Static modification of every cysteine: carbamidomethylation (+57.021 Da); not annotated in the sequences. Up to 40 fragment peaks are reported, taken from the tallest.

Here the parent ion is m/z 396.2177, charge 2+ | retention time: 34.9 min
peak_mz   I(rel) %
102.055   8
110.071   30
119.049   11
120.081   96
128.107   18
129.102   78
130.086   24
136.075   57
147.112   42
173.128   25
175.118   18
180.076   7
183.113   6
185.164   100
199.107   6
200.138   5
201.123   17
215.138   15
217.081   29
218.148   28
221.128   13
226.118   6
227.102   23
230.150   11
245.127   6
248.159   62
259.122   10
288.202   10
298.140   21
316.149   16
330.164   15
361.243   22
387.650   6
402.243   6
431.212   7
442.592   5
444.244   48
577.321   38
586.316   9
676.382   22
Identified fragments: y1 +K = 147.112 | y2 +A = 218.148 | y4 +PE = 444.244 | b2 +VT = 201.123 | y1-H2O = 129.102 | y1-NH3 = 130.086 | y2-H2O = 200.138 | y3-NH3 = 330.164 | b2-H2O = 183.113 | a2 = 173.128 | int. PEA = 298.140 | Imm-E = 102.055 | Imm-F = 120.081
Proposed sequence: VTFPEAK [high, 98%]
PTMs: none | Chemical formula: C37H58N8O11 | Cleavages seen: 4 of 6 | Measured neutral mass: 790.421 Da

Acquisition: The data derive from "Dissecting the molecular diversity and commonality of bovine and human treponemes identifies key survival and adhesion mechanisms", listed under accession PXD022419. Recorded for this sample: material: cell pellet. Proteins were proteolysed with trypsin. Run on Q Exactive.